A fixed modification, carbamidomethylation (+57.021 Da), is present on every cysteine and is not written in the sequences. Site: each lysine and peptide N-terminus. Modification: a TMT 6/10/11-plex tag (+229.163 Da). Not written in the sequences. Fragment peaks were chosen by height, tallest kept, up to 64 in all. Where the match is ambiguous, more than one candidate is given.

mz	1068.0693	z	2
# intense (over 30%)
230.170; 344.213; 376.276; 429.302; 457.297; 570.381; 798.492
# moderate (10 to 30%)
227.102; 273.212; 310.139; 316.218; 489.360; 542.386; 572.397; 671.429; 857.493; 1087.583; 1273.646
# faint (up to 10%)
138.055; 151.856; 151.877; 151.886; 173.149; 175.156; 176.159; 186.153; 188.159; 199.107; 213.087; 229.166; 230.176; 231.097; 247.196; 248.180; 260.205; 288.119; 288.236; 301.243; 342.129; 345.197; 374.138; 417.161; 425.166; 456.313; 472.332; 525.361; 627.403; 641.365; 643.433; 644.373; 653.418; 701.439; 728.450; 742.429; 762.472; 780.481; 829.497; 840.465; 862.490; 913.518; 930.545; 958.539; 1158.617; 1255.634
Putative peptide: NLLTGETEADPEM[Oxidation]IK (near certain)
Formula: C86[13C]8H157N19[15N]2O32S; Theoretical neutral mass: 2134.1233 Da; Precursor mass error: +0.3 ppm; Intensity explained: 84%; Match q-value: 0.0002; Species: Rattus norvegicus; Precursor neutral mass: 2134.124 Da; Stretches of unproven order: P11-M13
Matched peaks: 199.107 int PE-28 | 213.087 int DP | 227.102 int PE | 230.170 whole tag | 231.097 int ET | 288.119 int TGE | 316.218 a(1) | 342.129 int DPE | 344.213 b(1) | 374.138 int PEM[Oxidation] | 376.276 y(1) | 417.161 int GETE | 429.302 a(2) | 457.297 b(2) | 472.332 y(2)-17 | 489.360 y(2) | 542.386 a(3) | 570.381 b(3) | 572.397 y(3)-64 | 643.433 a(4) | 653.418 b(4)-18 | 671.429 b(4) | 701.439 y(4)-64 | 728.450 b(5) | 798.492 y(5)-64 | 829.497 a(6) | 840.465 b(6)-17 | 857.493 b(6) | 862.490 y(5) | 913.518 y(6)-64 | 930.545 a(7) | 958.539 b(7) | 1087.583 b(8) | 1158.617 b(9) | 1255.634 b(10)-18 | 1273.646 b(10)

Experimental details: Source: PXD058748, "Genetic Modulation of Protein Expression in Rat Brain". Sample from Rattus norvegicus. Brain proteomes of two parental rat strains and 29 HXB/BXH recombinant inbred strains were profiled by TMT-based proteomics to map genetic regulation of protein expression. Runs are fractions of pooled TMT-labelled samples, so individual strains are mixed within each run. Sample conditions: material: whole brain. Cleaved with trypsin. The measurements used Orbitrap Fusion as the mass spectrometer and HCD for fragmentation.